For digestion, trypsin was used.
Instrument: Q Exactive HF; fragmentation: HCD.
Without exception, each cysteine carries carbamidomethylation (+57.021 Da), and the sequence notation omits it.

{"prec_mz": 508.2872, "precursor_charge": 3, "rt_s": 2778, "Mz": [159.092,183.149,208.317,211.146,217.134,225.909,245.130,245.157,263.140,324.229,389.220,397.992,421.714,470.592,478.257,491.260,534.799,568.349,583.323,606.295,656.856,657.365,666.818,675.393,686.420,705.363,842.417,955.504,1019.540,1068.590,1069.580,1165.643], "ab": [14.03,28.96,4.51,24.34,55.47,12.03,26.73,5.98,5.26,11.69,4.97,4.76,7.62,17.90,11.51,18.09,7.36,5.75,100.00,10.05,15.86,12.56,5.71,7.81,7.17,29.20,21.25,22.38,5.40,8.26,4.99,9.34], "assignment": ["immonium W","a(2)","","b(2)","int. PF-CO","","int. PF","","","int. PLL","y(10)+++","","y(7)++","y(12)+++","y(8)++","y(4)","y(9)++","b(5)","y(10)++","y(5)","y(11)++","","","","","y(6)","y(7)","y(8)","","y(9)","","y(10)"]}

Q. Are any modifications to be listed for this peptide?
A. No, there is none to report.

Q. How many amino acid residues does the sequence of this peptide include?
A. 13 residues long.

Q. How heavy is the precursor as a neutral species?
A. Computed: 1521.840 Da. Method: (m/z − 1.00728) × 3.

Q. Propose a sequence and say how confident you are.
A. LPFPLLHVDTGWK
Estimated probability: 0.99